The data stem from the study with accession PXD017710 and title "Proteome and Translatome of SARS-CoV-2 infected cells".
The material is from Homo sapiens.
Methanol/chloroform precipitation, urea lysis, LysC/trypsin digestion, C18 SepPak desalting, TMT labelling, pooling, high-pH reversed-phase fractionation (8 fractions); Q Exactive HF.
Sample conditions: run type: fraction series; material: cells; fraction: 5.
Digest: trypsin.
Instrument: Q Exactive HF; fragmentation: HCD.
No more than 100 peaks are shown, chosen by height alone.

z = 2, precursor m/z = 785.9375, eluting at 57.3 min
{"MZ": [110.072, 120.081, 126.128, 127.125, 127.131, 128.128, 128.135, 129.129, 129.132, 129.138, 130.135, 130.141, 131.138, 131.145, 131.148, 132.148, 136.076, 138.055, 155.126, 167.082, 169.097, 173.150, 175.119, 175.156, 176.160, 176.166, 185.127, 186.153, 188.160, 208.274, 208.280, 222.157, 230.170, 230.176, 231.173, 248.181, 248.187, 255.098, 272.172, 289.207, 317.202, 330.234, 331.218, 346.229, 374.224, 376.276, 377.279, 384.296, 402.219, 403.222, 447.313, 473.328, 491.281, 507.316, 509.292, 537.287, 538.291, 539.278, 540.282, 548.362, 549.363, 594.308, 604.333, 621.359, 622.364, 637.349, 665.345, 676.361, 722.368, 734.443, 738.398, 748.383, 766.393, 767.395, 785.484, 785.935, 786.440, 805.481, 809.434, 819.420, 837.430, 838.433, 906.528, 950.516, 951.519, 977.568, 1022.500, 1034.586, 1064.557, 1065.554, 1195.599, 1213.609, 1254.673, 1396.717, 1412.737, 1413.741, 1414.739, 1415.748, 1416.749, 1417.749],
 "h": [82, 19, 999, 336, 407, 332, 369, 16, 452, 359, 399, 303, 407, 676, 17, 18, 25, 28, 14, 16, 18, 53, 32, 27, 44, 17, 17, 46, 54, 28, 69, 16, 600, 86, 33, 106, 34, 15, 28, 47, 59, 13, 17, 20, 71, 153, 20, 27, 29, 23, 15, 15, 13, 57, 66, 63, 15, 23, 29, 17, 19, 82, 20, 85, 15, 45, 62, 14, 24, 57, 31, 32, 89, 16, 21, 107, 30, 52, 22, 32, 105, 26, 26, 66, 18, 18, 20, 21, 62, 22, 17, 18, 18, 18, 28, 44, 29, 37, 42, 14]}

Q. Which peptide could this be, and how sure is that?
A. [TMT6plex]-SGYGATALNMK[TMT6plex]
Estimated confidence: secure
Close rivals: none

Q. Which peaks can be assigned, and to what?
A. 126.128 [tag reporter], 127.125 [tag reporter], 127.131 [tag reporter], 128.128 [tag reporter], 128.135 [tag reporter], 129.129 [tag reporter], 129.132 [tag reporter], 129.138 [tag reporter], 130.135 [tag reporter], 130.141 [tag reporter], 131.138 [tag reporter], 131.145 [tag reporter], 131.148 [tag reporter], 132.148 [tag reporter isotope], 136.076 [Y immonium], 230.170 [cleaved tag], 231.173 [cleaved tag isotope], 289.207 [a1], 317.202 [b1], 346.229 [a2], 374.224 [b2], 376.276 [y1], 377.279 [y1 isotope], 507.316 [y2], 509.292 [a3], 537.287 [b3], 538.291 [b3 isotope], 594.308 [b4], 604.333 [y3-NH3], 621.359 [y3], 622.364 [y3 isotope], 637.349 [a5], 665.345 [b5], 734.443 [y4], 738.398 [a6], 748.383 [b6-H2O], 766.393 [b6], 767.395 [b6 isotope], 785.935 [precursor²⁺], 786.440 [precursor²⁺ isotope], 805.481 [y5], 809.434 [a7], 819.420 [b7-H2O], 837.430 [b7], 838.433 [b7 isotope], 906.528 [y6], 950.516 [b8], 951.519 [b8 isotope], 977.568 [y7], 1034.586 [y8], 1064.557 [b9], 1065.554 [b9 isotope], 1195.599 [b10], 1254.673 [y10]

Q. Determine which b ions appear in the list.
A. b1, b2, b3, b4, b5, b6, b7, b8, b9 and b10.